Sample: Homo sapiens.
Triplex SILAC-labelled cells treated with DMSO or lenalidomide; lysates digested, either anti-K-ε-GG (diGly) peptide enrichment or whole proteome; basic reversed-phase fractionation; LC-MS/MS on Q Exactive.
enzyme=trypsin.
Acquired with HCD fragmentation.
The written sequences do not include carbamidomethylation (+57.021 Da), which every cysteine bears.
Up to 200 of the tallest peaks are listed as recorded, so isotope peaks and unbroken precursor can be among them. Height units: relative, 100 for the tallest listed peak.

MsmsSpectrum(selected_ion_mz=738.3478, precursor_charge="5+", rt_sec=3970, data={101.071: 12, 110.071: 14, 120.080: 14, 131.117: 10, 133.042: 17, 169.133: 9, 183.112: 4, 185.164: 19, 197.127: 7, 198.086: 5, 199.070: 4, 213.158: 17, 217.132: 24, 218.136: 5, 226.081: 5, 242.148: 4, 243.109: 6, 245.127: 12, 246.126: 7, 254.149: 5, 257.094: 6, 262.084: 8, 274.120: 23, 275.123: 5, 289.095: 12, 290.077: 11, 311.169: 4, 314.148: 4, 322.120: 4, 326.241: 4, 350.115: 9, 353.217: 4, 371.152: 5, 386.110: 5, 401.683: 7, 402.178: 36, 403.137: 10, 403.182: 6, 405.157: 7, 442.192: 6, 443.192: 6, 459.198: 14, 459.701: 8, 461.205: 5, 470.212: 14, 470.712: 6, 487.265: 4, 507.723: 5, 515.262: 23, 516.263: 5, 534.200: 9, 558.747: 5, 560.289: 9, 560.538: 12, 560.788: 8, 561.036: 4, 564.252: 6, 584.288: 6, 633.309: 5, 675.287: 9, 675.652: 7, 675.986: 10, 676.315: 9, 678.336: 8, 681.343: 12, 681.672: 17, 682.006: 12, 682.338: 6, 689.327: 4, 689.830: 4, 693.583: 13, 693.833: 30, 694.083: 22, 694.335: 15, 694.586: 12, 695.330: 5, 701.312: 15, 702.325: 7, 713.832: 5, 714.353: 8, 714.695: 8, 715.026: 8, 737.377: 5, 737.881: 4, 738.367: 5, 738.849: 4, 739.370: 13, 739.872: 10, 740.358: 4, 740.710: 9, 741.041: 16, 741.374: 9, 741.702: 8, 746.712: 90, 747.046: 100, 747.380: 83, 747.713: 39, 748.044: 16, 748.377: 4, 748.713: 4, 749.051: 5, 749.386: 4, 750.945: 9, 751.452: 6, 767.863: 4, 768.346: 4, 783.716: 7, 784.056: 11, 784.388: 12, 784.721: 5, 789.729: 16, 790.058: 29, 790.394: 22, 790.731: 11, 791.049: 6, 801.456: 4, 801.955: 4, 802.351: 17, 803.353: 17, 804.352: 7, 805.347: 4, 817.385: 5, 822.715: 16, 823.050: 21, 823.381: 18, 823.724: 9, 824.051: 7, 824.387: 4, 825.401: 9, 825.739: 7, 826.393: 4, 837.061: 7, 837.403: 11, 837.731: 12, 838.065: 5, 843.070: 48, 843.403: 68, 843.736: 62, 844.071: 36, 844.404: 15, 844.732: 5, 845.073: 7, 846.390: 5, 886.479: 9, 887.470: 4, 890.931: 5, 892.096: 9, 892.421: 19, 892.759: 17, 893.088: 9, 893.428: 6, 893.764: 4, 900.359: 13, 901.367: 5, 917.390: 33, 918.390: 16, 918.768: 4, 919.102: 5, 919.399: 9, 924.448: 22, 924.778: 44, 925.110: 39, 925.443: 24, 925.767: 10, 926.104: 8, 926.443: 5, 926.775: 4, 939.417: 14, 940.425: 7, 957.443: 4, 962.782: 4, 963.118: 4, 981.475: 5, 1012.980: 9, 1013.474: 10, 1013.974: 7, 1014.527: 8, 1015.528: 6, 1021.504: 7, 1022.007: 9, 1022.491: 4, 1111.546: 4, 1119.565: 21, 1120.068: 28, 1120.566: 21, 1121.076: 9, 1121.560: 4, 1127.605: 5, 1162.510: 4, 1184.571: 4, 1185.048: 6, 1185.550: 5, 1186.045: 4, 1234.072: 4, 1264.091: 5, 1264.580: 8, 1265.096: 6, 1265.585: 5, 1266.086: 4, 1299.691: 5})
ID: LCQICQNPFCEPVFVRYPNGGLVHTHCAASR
Posterior probability: 0.99
Also possible: -
Modifications: only the fixed ones
Molecular formula: C159H243N49O45S4
Calculated mass: 3686.7116 Da
Bonds covered: 17 of 30
Protein: Transforming growth factor-beta receptor-associated protein 1 (TGFBRAP1, Q8WUH2)
Precursor neutral mass: 3686.703 Da
Stretches of unproven order: L1-C2, F14-N19, G20-V23, C27-R31
Assignments: 101.071 [Q immonium], 110.071 [H immonium], 120.080 [F immonium], 133.042 [C(cam) immonium], 169.133 [internal-PV-CO], 185.164 [internal-LV-CO], 197.127 [internal-PV], 213.158 [internal-LV], 242.148 [internal-QI], 243.109 [internal-QN], 245.127 [y2-NH3], 246.126 [a2], 262.084 [internal-CE-CO], 274.120 [b2], 275.123 [b2 iso1], 289.095 [internal-CQ], 290.077 [internal-CE], 401.683 [y7 2+], 402.178 [b3], 403.137 [internal-CQN], 403.182 [b3 iso1], 405.157 [internal-PFC], 461.205 [y8-H2O 2+], 470.212 [y8 2+], 470.712 [y8 2+ iso1], 487.265 [a4], 515.262 [b4], 516.263 [b4 iso1], 534.200 [internal-PFCE], 564.252 [y5], 633.309 [y12 2+], 675.287 [b5], 681.343 [y18 3+], 681.672 [y18 3+ iso1], 682.006 [y18 3+ iso2], 682.338 [y18 3+ iso3], 701.312 [y6], 714.353 [y19 3+], 746.712 [y20 3+], 747.046 [y20 3+ iso1], 747.380 [y20 3+ iso2], 747.713 [y20 3+ iso3], 789.729 [y21 3+], 790.058 [y21 3+ iso1], 790.394 [y21 3+ iso2], 790.731 [y21 3+ iso3], 802.351 [y7], 803.353 [b6], 804.352 [b6 iso1], 843.070 [y22 3+], 843.403 [y22 3+ iso1], 843.736 [y22 3+ iso2], 844.071 [y22 3+ iso3], 892.096 [y23 3+], 900.359 [b7-NH3], 901.367 [b7-NH3 iso1], 917.390 [b7], 918.390 [b7 iso1], 919.399 [b7 iso2], 924.448 [y24 3+], 924.778 [y24 3+ iso1], 925.110 [y24 3+ iso2], 925.443 [y24 3+ iso3], 939.417 [y8], 940.425 [y8 iso1], 962.782 [b24 3+], 963.118 [b24 3+ iso1], 1012.980 [y18-NH3 2+], 1013.474 [y18-NH3 2+ iso1], 1013.974 [y18-NH3 2+ iso2], 1021.504 [y18 2+], 1022.007 [y18 2+ iso1], 1119.565 [y20 2+], 1120.068 [y20 2+ iso1], 1120.566 [y20 2+ iso2], 1121.076 [y20 2+ iso3], 1264.091 [y22 2+]